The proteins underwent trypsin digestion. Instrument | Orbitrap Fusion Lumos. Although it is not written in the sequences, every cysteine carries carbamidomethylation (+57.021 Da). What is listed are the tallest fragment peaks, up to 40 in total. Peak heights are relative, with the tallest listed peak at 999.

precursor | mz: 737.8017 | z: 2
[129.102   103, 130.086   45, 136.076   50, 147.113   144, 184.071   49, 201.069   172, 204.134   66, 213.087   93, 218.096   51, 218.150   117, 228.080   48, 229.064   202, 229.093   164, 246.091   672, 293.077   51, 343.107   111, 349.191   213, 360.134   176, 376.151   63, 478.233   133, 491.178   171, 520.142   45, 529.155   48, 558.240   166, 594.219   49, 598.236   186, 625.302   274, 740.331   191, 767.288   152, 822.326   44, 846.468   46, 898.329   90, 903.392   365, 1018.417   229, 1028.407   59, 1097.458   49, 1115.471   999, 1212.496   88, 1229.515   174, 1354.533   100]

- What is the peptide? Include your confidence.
  MNNPDYDFEMAK
Match probability: 0.99
Could also be: none

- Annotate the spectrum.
  1115.471 (y9) | 246.091 (b2) | 903.392 (y7) | 625.302 (y5) | 1018.417 (y8) | 349.191 (y3) | 229.064 (b2-NH3) | 740.331 (y6) | 360.134 (b3) | 1229.515 (y10) | 491.178 (PDYD internal) | 558.240 (y9++) | 229.093 (NN internal) | 767.288 (PDYDFE internal) | 147.113 (y1) | 478.233 (y4) | 218.150 (y2) | 343.107 (b3-NH3) | 129.102 (y1-H2O) | 213.087 (PD internal) | 1212.496 (y10-NH3) | 376.151 (PDY internal) | 218.096 (a2) | 136.076 (imm Y) | 1097.458 (y9-H2O) | 228.080 (b2-H2O) | 130.086 (y1-NH3)

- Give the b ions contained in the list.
  b2 and b3.

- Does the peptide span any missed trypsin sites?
  Missed sites: 0.

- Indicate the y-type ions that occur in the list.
  y1, y2, y3, y4, y5, y6, y7, y8, y9 and y10.